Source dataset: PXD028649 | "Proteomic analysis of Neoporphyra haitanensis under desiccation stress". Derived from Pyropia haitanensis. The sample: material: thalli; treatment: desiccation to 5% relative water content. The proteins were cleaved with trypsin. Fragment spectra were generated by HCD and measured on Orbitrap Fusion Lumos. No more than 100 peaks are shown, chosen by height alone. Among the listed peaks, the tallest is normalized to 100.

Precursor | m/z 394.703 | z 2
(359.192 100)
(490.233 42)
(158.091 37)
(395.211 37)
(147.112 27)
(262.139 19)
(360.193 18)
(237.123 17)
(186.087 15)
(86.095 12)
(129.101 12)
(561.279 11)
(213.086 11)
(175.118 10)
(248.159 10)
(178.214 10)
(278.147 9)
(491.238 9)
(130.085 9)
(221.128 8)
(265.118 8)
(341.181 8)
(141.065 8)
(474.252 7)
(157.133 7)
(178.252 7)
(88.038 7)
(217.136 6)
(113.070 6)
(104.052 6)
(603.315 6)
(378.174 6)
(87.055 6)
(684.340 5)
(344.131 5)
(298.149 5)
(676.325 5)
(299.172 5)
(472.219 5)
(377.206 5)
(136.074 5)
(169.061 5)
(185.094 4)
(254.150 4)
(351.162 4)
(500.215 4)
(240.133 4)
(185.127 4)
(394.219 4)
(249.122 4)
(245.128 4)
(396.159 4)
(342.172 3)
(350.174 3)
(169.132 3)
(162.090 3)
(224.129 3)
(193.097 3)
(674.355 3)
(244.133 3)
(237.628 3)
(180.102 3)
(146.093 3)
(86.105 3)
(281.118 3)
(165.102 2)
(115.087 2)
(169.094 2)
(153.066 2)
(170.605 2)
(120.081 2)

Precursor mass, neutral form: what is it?
Mass (neutral) 787.391 Da, computed as (m/z − 1.00728) × 2.

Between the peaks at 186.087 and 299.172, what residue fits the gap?
Observed 113.085, residue mass 113.084, matched to leucine or isoleucine (L/I).

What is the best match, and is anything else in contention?
NAIMPDK, very strong, 99%

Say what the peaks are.
ion	m/z
Imm-L/I	86.095
a1	87.055
Imm-D	88.038
Imm-M	104.052
y1-H2O	129.101
y1-NH3	130.085
y1	147.112
AI-CO internal	157.133
a2	158.091
b2-NH3	169.061
AI internal	185.127
b2	186.087
PD internal	213.086
y2-H2O	244.133
y2	262.139
b3	299.172
y3-H2O	341.181
y3	359.192
y3 isotope	360.193
y4-H2O	472.219
y4	490.233
y4 isotope	491.238
y5	603.315
y6	674.355

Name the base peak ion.
That's y3 at m/z 359.192, in other words the last 3 residues (PDK), charge 1+.

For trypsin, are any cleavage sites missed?
The peptide contains none.